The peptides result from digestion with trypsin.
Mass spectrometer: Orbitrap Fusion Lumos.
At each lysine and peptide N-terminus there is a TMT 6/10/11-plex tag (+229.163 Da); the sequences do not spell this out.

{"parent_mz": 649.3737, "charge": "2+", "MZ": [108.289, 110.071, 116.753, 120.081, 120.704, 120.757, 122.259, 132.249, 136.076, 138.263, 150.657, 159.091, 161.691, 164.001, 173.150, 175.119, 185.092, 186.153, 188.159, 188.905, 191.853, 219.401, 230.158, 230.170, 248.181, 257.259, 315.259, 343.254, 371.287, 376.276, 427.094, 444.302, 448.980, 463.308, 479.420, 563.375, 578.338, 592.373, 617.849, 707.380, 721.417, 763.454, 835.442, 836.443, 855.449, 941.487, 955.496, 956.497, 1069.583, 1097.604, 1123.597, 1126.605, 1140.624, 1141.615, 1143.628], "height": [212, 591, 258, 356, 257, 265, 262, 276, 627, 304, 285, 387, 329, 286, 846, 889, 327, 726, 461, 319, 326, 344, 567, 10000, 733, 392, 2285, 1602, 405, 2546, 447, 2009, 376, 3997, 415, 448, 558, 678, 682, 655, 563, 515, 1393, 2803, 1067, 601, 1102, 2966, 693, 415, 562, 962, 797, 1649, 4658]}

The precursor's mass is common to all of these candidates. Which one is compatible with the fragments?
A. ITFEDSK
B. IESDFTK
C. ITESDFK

A

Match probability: 0.99
Peaks accounted for:
imm. F: 120.08
whole tag: 230.17
a1: 315.26
b1: 343.25
y1: 376.28
b2: 444.30
y2: 463.31
a3: 563.38
y3: 578.34
y4: 707.38
b5: 835.44
y5-H2O: 836.44
y6: 955.50